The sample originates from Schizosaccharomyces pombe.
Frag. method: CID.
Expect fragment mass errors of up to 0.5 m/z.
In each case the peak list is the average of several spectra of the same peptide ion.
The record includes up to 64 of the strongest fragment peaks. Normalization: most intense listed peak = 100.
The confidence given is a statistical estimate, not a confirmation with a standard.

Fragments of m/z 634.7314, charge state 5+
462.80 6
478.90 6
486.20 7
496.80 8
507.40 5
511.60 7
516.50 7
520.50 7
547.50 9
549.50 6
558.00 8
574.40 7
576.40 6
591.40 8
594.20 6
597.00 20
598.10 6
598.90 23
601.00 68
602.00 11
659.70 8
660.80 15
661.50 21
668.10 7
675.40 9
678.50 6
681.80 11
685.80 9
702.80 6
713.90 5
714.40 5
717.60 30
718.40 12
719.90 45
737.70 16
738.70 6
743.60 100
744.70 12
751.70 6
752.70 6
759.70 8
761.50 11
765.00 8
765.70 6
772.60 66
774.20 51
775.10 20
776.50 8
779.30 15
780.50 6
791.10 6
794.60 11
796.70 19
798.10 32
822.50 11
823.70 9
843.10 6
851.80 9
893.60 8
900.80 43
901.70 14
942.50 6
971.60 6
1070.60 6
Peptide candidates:
1. KSEVFSTYADNQPGVLIQVFEGERARTK - 0.99
Mods: none; Theoretical neutral mass: 3168.6204 Da; Matched intensity: 46%; Taxon: Schizosaccharomyces pombe
Ions assigned:
m/z 547.50: y9++
m/z 591.40: b5
m/z 597.00: y10++
m/z 601.00: y16+++
m/z 678.50: b6
m/z 685.80: b12++
m/z 717.60: y12++
m/z 719.90: y19+++
m/z 743.60: y20+++
m/z 774.20: y13++
m/z 779.30: b7
m/z 798.10: y21+++
m/z 900.80: y16++
m/z 942.50: b8